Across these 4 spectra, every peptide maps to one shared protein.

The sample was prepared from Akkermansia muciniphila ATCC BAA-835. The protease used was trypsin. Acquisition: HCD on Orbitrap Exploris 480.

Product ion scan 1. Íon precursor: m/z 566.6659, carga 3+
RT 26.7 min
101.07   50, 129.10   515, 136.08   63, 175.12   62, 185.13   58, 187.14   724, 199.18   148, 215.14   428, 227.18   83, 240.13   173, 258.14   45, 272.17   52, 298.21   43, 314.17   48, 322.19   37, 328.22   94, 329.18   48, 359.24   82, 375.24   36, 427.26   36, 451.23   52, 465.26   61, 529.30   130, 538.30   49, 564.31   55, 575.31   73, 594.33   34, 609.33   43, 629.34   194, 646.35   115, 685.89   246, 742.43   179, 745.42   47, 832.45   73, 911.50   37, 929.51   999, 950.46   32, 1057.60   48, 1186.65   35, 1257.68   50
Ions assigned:
175.12,y1
359.24,y3
575.31,y5
646.35,y6
745.42,y7
832.45,y8
929.51,y9
465.26,y9²⁺
1057.60,y10
529.30,y10²⁺
1186.65,y11
1257.68,y12
629.34,y12²⁺
685.89,y13²⁺
742.43,y14²⁺
215.14,b2
328.22,b3
911.50,y9-H2O
187.14,a2
185.13,internal IA
199.18,internal LI-CO
227.18,internal LI
240.13,internal EK-H2O
258.14,internal EK
298.21,internal IIA
314.17,internal IAE
329.18,internal AEK
427.26,internal IIAE
Likeliest peptide: TLIIAEKPSVATDLAR, probability 99%

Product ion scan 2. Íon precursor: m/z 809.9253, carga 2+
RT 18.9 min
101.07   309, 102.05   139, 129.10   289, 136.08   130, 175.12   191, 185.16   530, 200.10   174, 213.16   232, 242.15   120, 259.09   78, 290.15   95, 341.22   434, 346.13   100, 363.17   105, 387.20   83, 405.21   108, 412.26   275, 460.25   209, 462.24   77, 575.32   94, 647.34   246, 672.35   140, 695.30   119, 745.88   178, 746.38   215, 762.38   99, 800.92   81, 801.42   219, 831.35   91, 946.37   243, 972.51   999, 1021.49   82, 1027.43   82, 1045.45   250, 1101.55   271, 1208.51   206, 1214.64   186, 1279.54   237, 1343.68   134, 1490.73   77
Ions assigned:
175.12,y1
290.15,y2
762.38,y6
972.51,y8
1101.55,y9
1214.64,y10
1343.68,y11
672.35,y11²⁺
1490.73,y12
745.88,y12²⁺
405.21,b3
647.34,b5
387.20,b3-H2O
800.92,prec-H2O²⁺
801.42,prec-NH3²⁺
101.07,imm Q
102.05,imm E
746.38,y12²⁺ iso1
Likeliest peptide: KFELEPIKQSEDR, probability 99%

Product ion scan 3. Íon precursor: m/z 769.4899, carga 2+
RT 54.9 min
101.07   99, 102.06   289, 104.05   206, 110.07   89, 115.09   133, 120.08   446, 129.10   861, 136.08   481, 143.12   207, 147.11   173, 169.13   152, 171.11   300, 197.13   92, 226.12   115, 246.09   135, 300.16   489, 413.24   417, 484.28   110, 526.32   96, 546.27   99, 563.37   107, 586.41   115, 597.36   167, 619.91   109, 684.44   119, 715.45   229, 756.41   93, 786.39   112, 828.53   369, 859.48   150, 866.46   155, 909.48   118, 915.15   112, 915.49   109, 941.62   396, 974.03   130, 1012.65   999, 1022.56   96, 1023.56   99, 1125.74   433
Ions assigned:
147.11,y1
586.41,y5
715.45,y6
828.53,y7
941.62,y8
1012.65,y9
1125.74,y10
563.37,y10²⁺
619.91,y11²⁺
684.44,y12²⁺
171.11,b2
300.16,b3
413.24,b4
526.32,b5
597.36,b6
129.10,y1-H2O
143.12,a2
102.06,imm E
Likeliest peptide: GIELIALLERIGLK, probability 99%

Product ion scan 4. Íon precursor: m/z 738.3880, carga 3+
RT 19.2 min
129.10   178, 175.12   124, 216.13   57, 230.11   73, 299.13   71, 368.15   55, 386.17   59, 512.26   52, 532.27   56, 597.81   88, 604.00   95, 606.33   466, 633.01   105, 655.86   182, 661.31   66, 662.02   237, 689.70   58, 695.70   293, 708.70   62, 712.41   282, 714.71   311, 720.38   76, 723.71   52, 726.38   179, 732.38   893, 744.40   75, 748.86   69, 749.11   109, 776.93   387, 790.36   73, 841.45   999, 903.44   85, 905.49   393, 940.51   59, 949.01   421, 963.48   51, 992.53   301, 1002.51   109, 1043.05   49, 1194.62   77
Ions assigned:
175.12,y1
744.40,y7
606.33,y11²⁺
655.86,y12²⁺
712.41,y13²⁺
776.93,y14²⁺
841.45,y15²⁺
905.49,y16²⁺
949.01,y17²⁺
992.53,y18²⁺
662.02,y18³⁺
1043.05,y19²⁺
695.70,y19³⁺
714.71,y20³⁺
230.11,b3
532.27,b6
661.31,b7
790.36,b8
903.44,b9
1002.51,b10
963.48,b19²⁺
1194.62,y11-NH3
597.81,y11-NH3²⁺
299.13,b4-H2O
386.17,b5-H2O
732.38,prec-H2O³⁺
216.13,internal SK
Likeliest peptide: AGTSSKEELVPVRDGEQAALR, probability 99%

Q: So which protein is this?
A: DNA topoisomerase (Amuc_0898, B2UQJ6).

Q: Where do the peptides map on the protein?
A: TLIIAEKPSVATDLAR (4-19), KFELEPIKQSEDR (78-90), AGTSSKEELVPVRDGEQAALR (465-485), GIELIALLERIGLK (562-575).

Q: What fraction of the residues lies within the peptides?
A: Sequence coverage: 64/869 residues, 7%.